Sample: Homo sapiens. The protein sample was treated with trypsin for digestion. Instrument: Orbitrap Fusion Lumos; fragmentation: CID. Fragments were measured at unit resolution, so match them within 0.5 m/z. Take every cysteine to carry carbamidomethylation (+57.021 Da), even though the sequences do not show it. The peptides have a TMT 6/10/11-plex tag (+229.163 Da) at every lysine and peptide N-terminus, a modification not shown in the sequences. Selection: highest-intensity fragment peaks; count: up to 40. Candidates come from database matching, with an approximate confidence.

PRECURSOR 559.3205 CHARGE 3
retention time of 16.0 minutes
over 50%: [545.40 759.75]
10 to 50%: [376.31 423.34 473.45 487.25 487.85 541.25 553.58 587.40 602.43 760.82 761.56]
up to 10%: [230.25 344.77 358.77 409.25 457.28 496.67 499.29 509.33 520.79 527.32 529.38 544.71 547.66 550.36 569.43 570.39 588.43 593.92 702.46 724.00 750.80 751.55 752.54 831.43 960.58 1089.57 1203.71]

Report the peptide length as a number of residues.
The peptide is 8 residues long.

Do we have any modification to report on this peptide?
Nope.

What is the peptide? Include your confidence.
KEEEDNPK
Confidence: 0.99

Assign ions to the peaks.
545.40: y7^2 or b5^2
602.43: b6^2
473.45: y2
587.40: y3
553.58: precursor-H2O^3
376.31: y1
423.34: b3^2
487.85: b4^2
358.77: b2^2
702.46: y4
588.43: y3 iso1
831.43: y5
569.43: y3-H2O
1203.71: b6
960.58: y6

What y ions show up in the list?
y1, y2, y3, y4, y5 and y6.

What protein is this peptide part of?
Cleavage and polyadenylation specificity factor subunit 1 (CPSF1, Q10570), residues 544 to 551.

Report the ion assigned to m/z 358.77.
At m/z 358.77: b2^2, corresponding to the first 2 residues (KE), charge 2+.

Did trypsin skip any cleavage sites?
The count is 1, after K1.